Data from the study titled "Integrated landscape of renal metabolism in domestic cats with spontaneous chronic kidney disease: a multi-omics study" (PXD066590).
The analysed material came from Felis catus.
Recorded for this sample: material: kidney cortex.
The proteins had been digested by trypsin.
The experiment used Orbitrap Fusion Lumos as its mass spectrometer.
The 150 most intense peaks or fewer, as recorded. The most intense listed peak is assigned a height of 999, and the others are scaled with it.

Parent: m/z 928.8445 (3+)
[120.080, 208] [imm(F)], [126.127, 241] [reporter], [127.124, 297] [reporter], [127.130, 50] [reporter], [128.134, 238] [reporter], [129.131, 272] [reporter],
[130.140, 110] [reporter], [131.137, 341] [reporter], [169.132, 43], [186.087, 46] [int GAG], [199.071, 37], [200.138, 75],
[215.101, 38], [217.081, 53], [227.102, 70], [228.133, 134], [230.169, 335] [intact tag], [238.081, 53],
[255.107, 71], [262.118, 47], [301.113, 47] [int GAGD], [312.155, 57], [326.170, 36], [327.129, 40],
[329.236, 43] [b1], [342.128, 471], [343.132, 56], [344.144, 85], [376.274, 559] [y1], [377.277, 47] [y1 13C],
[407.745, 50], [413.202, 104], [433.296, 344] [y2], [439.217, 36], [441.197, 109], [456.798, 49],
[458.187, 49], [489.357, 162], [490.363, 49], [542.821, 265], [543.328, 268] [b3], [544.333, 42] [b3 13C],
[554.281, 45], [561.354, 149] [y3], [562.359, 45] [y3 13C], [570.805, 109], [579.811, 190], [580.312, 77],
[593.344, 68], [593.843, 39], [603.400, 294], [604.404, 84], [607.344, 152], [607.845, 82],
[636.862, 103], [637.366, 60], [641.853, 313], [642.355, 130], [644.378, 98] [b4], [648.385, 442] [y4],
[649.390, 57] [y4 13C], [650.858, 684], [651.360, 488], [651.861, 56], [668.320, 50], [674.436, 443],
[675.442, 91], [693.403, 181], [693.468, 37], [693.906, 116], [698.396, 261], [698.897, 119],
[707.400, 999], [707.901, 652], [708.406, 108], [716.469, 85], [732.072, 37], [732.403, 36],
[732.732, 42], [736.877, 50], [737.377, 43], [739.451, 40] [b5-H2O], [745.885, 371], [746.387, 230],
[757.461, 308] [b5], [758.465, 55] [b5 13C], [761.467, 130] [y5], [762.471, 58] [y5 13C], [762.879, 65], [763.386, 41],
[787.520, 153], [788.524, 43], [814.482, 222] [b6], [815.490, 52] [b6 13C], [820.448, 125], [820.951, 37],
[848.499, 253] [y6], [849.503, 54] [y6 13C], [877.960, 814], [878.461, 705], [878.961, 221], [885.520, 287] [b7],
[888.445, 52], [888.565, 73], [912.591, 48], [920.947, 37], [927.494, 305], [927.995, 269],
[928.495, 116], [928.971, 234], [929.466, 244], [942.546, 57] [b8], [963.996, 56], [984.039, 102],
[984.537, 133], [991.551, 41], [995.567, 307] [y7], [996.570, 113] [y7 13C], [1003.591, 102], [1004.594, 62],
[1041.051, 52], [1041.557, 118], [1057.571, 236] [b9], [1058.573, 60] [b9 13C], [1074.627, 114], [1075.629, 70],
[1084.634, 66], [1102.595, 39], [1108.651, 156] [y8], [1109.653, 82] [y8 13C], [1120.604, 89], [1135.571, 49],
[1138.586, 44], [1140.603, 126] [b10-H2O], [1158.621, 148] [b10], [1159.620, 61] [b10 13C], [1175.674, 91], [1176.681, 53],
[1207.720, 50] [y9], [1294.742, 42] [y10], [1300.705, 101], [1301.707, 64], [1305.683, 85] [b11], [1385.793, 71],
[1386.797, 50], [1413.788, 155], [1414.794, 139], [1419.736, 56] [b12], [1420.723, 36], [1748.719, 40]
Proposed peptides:
  (tmt)-VVDTLGAGDTFNASVIFSLSQGK(tmt) (0.99)
PTMs: a TMT 6/10/11-plex tag on the N-terminus and a TMT 6/10/11-plex tag on K23 | Molecular formula: C119[13C]8H204N28[15N]2O39 | Error: +0.2 ppm | Bonds covered: 21 of 22 | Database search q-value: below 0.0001 | Protein's organism: Felis catus | Residues the ladder does not order: V2-D3